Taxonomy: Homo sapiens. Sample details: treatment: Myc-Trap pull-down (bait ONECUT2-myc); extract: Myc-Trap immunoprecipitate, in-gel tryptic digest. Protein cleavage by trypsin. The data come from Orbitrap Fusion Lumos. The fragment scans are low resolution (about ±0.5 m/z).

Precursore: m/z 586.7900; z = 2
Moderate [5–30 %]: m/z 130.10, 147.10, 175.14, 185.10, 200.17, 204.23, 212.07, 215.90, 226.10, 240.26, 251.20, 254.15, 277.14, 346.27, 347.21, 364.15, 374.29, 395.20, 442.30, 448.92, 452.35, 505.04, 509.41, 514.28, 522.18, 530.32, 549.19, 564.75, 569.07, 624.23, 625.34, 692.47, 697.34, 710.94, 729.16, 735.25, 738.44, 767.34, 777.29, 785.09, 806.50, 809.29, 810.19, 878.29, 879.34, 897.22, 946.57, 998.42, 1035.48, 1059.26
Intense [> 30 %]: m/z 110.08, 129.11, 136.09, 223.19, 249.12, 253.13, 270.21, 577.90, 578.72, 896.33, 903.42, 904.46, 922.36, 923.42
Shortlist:
- HILAC[Carbamidomethyl]ASASDK [very high, 99%]
Modified residues: carbamidomethylation on C5; Theoretical neutral mass: 1171.5656 Da; Error: -0.1 ppm; Bonds covered: 5 of 10; Protein: PR domain zinc finger protein 2 (PRDM2, Q13029); Protein positions: 1351-1361; Species: Homo sapiens; Precursor neutral mass: 1171.565 Da; Order taken from the database: C5-D10
Peak labels:
147.10 → y1
738.44 → y7
809.29 → y8
922.36 → y9
1035.48 → y10
251.20 → b2
364.15 → b3
129.11 → y1-H2O
346.27 → b3-H2O
735.25 → b7-H2O
806.50 → b8-H2O
223.19 → a2
998.42 → a10
577.90 → prec-H2O^2+
923.42 → y9 isotope